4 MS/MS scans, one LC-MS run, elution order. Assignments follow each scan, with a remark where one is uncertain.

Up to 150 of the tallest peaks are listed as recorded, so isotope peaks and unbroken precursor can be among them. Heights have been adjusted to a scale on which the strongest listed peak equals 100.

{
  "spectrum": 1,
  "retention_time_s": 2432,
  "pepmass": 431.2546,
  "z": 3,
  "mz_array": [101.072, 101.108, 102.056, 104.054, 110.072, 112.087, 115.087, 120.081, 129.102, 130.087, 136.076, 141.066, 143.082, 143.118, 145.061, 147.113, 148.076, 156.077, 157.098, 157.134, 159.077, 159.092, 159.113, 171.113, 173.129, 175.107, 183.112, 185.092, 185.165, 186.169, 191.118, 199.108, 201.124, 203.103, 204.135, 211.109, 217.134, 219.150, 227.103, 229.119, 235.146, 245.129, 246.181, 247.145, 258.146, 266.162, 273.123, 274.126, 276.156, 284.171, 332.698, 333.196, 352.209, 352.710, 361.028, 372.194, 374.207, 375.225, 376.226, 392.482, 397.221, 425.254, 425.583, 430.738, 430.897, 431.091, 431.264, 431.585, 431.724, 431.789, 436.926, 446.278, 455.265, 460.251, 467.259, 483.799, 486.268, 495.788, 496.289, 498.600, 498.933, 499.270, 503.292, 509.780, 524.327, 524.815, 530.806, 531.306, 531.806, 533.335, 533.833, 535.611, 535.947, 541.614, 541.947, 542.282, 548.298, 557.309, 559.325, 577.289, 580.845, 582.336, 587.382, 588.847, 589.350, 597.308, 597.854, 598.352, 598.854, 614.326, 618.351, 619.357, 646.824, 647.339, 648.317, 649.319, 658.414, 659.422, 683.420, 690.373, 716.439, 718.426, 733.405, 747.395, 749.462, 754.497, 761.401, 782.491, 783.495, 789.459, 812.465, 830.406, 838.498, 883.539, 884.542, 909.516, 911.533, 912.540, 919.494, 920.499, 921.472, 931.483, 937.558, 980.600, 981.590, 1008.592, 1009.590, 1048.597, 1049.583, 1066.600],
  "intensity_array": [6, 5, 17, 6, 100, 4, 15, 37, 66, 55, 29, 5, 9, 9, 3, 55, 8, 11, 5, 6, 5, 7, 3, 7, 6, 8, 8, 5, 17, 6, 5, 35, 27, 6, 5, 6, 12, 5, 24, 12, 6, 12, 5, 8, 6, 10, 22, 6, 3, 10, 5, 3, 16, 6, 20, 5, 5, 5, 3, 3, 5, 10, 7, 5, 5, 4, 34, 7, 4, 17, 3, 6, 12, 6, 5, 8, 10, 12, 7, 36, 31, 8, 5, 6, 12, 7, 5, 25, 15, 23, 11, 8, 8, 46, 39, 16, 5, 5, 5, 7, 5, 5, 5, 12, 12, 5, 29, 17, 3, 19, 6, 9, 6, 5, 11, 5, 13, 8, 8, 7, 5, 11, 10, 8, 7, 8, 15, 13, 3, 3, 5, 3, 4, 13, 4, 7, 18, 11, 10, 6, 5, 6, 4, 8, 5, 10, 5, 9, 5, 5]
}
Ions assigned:
147.113 y1 +K
284.171 y2 +H
483.799 y8(2+)
533.335 y9(2+) +V
597.854 y10(2+) +E
227.103 b2 +PE
909.516 b8
455.265 b8(2+)
1008.592 b9 +V
129.102 y1-18
130.087 y1-17
266.162 y2-18
375.225 y6-17(2+)
524.327 y9-18(2+)
524.815 y9-17(2+)
588.847 y10-18(2+)
332.698 b6-18(2+)
495.788 b9-18(2+)
199.108 a2
980.600 a9
425.254 prec-18(3+)
101.108 Imm-K
102.056 Imm-E
110.072 Imm-H
112.087 Imm-R-17
496.289 b9-18(2+)+i
533.833 y9(2+)+i
589.350 y10-18(2+)+i
598.352 y10(2+)+i
598.854 y10(2+)+2i
1009.590 b9+i
Possible sequences: {"PEVTVRLNVHK": "secure, 99%"}

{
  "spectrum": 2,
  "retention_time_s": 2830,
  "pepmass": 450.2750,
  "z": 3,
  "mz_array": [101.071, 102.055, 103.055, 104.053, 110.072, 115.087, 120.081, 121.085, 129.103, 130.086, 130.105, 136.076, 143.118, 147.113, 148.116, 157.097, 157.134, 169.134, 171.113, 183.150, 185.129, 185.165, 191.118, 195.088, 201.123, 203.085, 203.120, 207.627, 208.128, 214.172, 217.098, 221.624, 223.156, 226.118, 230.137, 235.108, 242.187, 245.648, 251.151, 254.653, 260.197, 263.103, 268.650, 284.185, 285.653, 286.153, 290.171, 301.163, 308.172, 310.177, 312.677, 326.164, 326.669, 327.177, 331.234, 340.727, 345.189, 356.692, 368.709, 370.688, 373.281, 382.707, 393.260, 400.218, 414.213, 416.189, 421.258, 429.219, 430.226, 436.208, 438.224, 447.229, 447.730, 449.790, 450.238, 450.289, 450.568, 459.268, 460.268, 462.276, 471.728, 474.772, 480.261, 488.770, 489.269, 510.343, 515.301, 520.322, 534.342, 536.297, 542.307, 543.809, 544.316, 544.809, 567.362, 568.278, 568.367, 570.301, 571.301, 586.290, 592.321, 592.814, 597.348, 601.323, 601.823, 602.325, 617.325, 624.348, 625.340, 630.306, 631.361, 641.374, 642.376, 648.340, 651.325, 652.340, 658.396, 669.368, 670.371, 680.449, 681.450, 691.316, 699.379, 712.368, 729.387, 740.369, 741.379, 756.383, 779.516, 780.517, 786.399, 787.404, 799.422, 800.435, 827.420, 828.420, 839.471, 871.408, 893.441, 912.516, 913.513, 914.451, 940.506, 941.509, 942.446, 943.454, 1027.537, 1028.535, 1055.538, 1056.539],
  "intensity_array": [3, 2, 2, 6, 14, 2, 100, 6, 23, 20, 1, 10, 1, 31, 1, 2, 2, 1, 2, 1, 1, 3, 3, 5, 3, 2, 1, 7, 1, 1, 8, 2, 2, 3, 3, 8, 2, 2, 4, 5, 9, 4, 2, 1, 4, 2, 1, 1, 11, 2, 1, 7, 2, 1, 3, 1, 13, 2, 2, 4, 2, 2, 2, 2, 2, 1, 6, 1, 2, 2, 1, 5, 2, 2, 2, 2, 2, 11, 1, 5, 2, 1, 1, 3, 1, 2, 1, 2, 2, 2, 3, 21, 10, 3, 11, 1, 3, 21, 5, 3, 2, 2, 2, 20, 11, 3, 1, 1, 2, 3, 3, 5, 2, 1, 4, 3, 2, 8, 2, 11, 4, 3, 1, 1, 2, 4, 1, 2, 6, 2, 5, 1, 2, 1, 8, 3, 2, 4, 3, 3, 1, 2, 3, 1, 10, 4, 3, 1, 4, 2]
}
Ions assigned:
147.113 y1 +K
260.197 y2 +L
373.281 y3 +I
510.343 y4 +H
567.362 y5 +G
284.185 y5(2+)
680.449 y6 +L
340.727 y6(2+)
779.516 y7 +V
345.189 b3 +RTS
221.624 b4(2+) +P
570.301 b5 +Q
285.653 b5(2+)
669.368 b6 +V
839.471 b8 +LG
488.770 b9(2+) +H
129.103 y1-18
130.086 y1-17
242.187 y2-18
327.177 b3-18
652.340 b6-17
480.261 b9-17(2+)
542.307 a5
641.374 a6
308.172 internal LGH
421.258 internal LGHI
101.071 Imm-Q
110.072 Imm-H
130.105 y1-18+i
148.116 y1+i
286.153 b5(2+)+i
489.269 b9(2+)+i
568.367 y5+i
571.301 b5+i
642.376 a6+i
670.371 b6+i
681.450 y6+i
780.517 y7+i
Possible sequences: {"RTSPQVLGHILK": "secure, 99%"}

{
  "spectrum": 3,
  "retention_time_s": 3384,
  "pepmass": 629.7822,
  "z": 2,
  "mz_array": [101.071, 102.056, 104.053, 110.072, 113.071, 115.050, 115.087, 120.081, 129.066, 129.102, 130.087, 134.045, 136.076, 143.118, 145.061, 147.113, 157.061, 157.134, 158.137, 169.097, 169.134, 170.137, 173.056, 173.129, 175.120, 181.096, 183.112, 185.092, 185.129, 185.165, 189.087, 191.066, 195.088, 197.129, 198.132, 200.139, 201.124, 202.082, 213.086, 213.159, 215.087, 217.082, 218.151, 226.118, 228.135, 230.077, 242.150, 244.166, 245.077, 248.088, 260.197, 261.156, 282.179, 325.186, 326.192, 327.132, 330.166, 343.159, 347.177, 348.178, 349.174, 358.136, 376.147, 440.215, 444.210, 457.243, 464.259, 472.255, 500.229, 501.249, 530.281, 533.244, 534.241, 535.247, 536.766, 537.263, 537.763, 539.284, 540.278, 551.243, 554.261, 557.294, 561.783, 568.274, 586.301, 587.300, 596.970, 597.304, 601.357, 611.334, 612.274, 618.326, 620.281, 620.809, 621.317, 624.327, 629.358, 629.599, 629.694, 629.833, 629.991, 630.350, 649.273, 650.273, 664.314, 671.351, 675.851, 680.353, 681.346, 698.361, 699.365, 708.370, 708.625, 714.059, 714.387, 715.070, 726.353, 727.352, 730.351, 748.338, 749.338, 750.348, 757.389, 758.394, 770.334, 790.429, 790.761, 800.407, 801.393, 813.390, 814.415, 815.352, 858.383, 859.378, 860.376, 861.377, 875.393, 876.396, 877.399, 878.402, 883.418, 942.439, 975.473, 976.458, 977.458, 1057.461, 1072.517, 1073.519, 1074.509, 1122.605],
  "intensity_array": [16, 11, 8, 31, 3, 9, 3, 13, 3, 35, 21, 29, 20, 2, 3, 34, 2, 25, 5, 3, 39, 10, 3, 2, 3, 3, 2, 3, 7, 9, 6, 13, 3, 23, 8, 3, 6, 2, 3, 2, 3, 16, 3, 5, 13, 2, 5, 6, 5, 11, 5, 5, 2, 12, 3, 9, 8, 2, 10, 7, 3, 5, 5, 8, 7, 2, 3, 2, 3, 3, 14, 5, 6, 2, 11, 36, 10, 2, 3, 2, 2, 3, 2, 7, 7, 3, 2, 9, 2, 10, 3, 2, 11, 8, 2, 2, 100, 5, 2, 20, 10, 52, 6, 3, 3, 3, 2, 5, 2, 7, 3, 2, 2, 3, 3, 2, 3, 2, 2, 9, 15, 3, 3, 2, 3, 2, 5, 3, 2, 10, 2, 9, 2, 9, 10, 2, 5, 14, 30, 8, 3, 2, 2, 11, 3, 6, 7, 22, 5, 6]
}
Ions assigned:
134.045 y1 +D
191.066 y2 +G
248.088 y3 +G
376.147 y4 +Q
815.352 y8
217.082 b2 +TD
330.166 b3 +L
444.210 b4 +N
770.334 b7 +PDN
883.418 b8 +L
173.056 y2-18
230.077 y3-18
358.136 y4-18
189.087 a2
101.071 Imm-Q
Possible sequences: {"TDLNPDNLQGGD": "probable, 90%"}

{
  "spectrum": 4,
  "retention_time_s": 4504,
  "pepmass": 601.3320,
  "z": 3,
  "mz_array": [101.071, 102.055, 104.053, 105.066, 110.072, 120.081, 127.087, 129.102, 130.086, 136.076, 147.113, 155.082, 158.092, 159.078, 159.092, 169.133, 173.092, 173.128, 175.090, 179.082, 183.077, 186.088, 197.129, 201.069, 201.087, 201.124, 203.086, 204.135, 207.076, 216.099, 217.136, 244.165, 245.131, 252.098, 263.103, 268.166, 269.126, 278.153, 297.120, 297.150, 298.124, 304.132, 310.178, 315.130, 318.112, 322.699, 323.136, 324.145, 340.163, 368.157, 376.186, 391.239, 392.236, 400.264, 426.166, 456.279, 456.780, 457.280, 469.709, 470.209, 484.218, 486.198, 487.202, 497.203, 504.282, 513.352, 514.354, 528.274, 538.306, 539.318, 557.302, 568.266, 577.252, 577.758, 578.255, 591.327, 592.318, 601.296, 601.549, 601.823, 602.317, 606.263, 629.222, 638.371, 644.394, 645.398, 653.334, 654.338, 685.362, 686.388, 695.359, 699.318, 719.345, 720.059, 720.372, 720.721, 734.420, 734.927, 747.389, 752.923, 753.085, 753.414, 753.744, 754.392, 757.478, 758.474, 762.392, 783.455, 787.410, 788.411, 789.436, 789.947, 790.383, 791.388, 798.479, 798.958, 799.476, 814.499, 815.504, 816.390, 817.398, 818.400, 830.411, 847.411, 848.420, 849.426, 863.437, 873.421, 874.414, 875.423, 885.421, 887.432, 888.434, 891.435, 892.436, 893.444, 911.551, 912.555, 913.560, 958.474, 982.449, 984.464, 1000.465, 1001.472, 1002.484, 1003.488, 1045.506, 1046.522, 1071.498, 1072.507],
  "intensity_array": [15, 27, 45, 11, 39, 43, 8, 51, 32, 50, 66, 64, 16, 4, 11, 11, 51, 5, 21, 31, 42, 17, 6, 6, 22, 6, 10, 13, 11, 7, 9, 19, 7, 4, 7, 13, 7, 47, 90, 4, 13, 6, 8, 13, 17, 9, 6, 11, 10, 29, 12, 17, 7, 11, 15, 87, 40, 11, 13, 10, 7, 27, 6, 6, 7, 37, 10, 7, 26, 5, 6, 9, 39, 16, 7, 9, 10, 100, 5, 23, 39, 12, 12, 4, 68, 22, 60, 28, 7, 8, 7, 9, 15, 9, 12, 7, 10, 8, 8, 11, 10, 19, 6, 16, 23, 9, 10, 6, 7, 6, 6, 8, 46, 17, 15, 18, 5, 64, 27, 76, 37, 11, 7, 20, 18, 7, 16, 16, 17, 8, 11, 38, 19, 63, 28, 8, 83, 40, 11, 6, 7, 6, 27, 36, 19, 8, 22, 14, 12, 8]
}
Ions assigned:
147.113 y1 +K
244.165 y2 +P
400.264 y3 +R
513.352 y4 +I
644.394 y5 +M
322.699 y5(2+)
757.478 y6 +L
814.499 y7 +G
911.551 y8 +P
456.279 y8(2+)
734.420 y13(2+)
207.076 b1 +(carb)-Y
606.263 b4 +QDR
719.345 b5 +L
790.383 b6 +A
891.435 b7 +T
1045.506 b9 +PG
129.102 y1-18
130.086 y1-17
789.947 y14-17(2+)
318.112 b2-17
873.421 b7-18
874.414 b7-17
179.082 a1
762.392 a6
863.437 a7
268.166 internal PGL
101.071 Imm-Q
104.053 Imm-M
136.076 Imm-Y
456.780 y8(2+)+i
457.280 y8(2+)+2i
514.354 y4+i
645.398 y5+i
734.927 y13(2+)+i
758.474 y6+i
791.388 b6+i
815.504 y7+i
875.423 b7-17+i
892.436 b7+i
893.444 b7+2i
912.555 y8+i
913.560 y8+2i
Possible sequences: {"(carb)-YQDRLATPGLMIRPK": "favoured, 80%", "something unlisted": "outside chance, 20%"}

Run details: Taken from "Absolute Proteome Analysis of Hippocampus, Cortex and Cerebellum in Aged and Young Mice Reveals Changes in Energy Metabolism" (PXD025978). The sample was prepared from Mus musculus. Label-free total protein approach proteomics comparing young (1 month) and aged (22 month) mouse brains. Hippocampus, frontal cortex and cerebellum from five animals per age group were analysed to assess age-related changes in energy metabolism and neurotransmission proteins. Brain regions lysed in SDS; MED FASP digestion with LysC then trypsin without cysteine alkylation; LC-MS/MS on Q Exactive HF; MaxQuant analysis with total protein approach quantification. Conditions of this sample: strain: C57BL/10J; extract: SDS lysate, MED FASP LysC and trypsin digest. The digest was prepared with trypsin. Instrument used: Q Exactive HF. Fragmentation used: HCD.